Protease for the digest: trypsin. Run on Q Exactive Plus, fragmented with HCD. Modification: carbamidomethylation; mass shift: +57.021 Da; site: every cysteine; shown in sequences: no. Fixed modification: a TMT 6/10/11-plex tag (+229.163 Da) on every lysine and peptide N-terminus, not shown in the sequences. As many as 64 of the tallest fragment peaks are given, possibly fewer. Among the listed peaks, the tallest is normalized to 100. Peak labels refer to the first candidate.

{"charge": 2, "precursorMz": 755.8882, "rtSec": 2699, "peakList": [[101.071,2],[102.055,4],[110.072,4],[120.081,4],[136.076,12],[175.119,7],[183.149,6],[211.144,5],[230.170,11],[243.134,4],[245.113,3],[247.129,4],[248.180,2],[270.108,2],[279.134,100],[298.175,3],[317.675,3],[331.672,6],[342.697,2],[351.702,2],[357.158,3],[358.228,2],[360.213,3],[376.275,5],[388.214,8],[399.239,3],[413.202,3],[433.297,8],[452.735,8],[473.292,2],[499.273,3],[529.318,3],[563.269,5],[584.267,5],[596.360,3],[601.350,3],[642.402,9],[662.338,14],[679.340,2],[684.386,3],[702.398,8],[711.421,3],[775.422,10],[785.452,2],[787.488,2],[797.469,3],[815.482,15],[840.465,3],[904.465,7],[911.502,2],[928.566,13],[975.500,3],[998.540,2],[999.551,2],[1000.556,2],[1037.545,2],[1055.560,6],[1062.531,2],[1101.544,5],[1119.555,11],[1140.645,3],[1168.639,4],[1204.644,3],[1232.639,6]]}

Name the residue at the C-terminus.
Tyrosine, i.e. Y.

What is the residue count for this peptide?
The peptide has 12 residues.

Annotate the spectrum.
279.134 y2+ +PY, 563.269 b3+ +AM(+15.99)D, 662.338 b4+ +V, 775.422 b5+ +I, 904.465 b6+ +E, 975.500 b7+ +A, 1062.531 b8+ +S, 1119.555 b9+ +G, 1232.639 b10+ +L, 499.273 b3-CH4SO+, 711.421 b5-CH4SO+, 840.465 b6-CH4SO+, 911.502 b7-CH4SO+, 998.540 b8-CH4SO+, 1055.560 b9-CH4SO+, 1101.544 b9-H2O+, 1168.639 b10-CH4SO+, 1204.644 a10+, 183.149 internal-LP-CO, 211.144 internal-LP, 243.134 internal-IE, 102.055 Imm-E, 136.076 Imm-Y, 230.170 intact tag, 999.551 b8-CH4SO+ 13C, 1000.556 b8-CH4SO+ 13C2

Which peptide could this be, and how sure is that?
1) AM(+15.99)DVIEASGLPY | 99%

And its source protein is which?
Thiamine-binding protein (DQK91_14970, A0A6P1ZE65), residues 25 to 36.

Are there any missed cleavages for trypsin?
No, none.

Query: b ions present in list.
b3, b4, b5, b6, b7, b8, b9 and b10.